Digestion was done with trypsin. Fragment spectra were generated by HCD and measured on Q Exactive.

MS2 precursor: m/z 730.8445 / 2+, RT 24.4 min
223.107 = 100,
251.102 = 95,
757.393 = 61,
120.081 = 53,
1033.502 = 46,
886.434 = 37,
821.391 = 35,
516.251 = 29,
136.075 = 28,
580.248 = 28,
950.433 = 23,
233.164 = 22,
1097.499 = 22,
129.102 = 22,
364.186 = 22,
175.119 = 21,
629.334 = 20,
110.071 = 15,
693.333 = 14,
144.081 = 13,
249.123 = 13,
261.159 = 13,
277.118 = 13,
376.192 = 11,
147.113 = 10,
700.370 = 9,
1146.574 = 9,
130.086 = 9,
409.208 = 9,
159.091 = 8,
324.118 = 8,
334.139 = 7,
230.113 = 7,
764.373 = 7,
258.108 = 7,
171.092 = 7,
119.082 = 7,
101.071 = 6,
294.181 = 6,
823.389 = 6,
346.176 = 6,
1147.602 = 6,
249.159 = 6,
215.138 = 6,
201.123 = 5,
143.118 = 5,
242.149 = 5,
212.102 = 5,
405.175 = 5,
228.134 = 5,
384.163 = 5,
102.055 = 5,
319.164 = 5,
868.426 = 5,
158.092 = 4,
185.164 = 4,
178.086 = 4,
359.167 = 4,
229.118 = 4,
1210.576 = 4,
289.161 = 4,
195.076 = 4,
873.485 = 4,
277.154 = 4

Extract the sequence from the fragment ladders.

Precursor (2+) at m/z 730.8445: neutral mass 1459.674 Da.

y-ion ladder, read starting at the C-terminus, from H2O plus a proton (19.018):
y1 175.119: +156.101 = R
y2 289.161: +114.042 = N
y3 376.192: +87.031 = S
y5 580.248: +204.056 = a gap that may be G + M(+15.99) (this step gives no order)
y6 693.333: +113.085 = L/I
y7 764.373: +71.040 = A
y8 821.391: +57.018 = G
y9 950.433: +129.042 = E
y10 1097.499: +147.066 = F
y11 1210.576: +113.077 = L/I
How far from the last y ion to MH+? 250.11 = a gap that may be S + Y (this step gives no order)

Start at 1.007 (a proton) and follow the b series from the N-terminus:
b2 251.102: +250.095 = a gap that may be S + Y (this step gives no order)
b3 364.186: +113.084 = L/I

Partial sequence: [250.095]LFEGAL[204.056]SNR. I and L are not distinguished.

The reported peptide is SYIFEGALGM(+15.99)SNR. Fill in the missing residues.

Gap 250.095 -> SY (250.095)
Gap 204.056 -> GM(+15.99) (204.057)
Calculated mass 1459.677 Da; observed 1459.674 Da.

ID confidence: almost certain, 99%
Fragment assignments: 102.055 [immonium E]; 120.081 [immonium F]; 136.075 [immonium Y]; 158.092 [y1-NH3+]; 175.119 [y1+]; 223.107 [a2+]; 233.164 [int(IF-CO)]; 242.149 [int(GAL)]; 249.123 [int(FE-CO)]; 249.159 [int(YI-CO)]; 251.102 [b2+]; 258.108 [int(EGA)]; 261.159 [int(IF)]; 277.118 [int(FE)]; 277.154 [int(YI)]; 289.161 [y2+]; 334.139 [int(FEG)]; 346.176 [b3-H2O+]; 359.167 [y3-NH3+]; 364.186 [b3+]; 376.192 [y3+]; 405.175 [int(FEGA)]; 516.251 [y5-CH4SO+]; 580.248 [y5+]; 629.334 [y6-CH4SO+]; 693.333 [y6+]; 700.370 [y7-CH4SO+]; 757.393 [y8-CH4SO+]; 764.373 [y7+]; 821.391 [y8+]; 886.434 [y9-CH4SO+]; 950.433 [y9+]; 1033.502 [y10-CH4SO+]; 1097.499 [y10+]; 1210.576 [y11+]